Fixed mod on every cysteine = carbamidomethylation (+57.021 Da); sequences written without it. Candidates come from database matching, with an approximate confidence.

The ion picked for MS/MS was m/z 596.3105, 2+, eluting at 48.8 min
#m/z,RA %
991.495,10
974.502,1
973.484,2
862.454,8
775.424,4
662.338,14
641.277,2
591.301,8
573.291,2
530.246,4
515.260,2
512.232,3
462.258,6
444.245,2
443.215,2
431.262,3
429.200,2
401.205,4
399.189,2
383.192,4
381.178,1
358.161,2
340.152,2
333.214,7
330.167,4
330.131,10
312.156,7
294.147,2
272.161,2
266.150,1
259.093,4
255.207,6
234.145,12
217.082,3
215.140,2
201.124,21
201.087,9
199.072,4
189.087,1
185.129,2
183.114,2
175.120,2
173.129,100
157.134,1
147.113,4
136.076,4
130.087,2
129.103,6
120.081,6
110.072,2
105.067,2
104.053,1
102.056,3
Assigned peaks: 102.056 [immonium E]; 129.103 [y1-H2O]; 130.087 [y1-NH3]; 147.113 [y1]; 157.134 [internal LA-CO]; 173.129 [a2]; 183.114 [b2-H2O]; 185.129 [internal LA]; 189.087 [internal ES-CO]; 199.072 [internal ES-H2O]; 201.087 [internal AE]; 201.124 [b2]; 217.082 [internal ES]; 234.145 [y2]; 259.093 [internal EE]; 272.161 [internal SLA]; 312.156 [b3-H2O]; 330.131 [internal AEE]; 330.167 [b3]; 333.214 [y3]; 340.152 [internal EEV-H2O]; 358.161 [internal EEV]; 399.189 [b4-H2O]; 401.205 [internal ESLA]; 429.200 [internal AEEV]; 443.215 [internal LAEE]; 444.245 [y4-H2O]; 462.258 [y4]; 573.291 [y5-H2O]; 591.301 [y5]; 662.338 [y6]; 775.424 [y7]; 862.454 [y8]; 973.484 [y9-H2O]; 991.495 [y9]
Assignment: SIESLAEEVSK - near certain, 99%
Modified residues: none
Calculated monoisotopic mass: 1190.6030 Da
Error: +2.9 ppm
Intensity explained: 85%
Backbone bonds with an ion: 9 of 10
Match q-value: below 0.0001
Residues whose order the peaks leave open: S1-I2

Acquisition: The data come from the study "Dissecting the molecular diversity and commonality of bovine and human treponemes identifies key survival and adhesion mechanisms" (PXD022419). Conditions of this sample: material: cell pellet. The protease here was trypsin. These spectra were measured on Q Exactive.